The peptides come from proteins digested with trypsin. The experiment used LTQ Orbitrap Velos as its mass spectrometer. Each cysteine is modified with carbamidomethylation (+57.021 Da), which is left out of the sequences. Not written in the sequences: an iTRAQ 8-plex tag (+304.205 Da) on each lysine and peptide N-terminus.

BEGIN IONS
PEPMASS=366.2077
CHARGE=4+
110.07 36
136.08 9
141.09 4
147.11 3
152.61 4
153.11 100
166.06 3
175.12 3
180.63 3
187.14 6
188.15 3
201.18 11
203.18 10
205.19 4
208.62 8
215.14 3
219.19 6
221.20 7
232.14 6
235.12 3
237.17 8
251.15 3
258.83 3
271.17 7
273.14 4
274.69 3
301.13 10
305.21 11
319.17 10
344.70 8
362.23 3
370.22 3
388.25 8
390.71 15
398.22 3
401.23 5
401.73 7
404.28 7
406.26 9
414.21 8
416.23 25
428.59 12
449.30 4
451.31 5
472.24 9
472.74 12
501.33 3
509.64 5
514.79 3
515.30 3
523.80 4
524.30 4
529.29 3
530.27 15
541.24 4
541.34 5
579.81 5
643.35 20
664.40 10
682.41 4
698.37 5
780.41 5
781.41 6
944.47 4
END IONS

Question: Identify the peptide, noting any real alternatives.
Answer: TIYHLNPSGR [99%]

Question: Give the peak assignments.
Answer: H immonium (110.07); y4 (416.23); y6 (643.35); y7^2+ (390.71); y5 (530.27); b3-H2O (664.40); y3 (319.17); Y immonium (136.08); b1 (406.26); y8^2+ (472.24); y4^2+ (208.62); internal-IYH (414.21); y2 (232.14); y7 (780.41); b4-H2O^2+ (401.23); b6^2+ iso1 (524.30); b3 (682.41); b6^2+ (523.80); y1 (175.12); b2-H2O (501.33)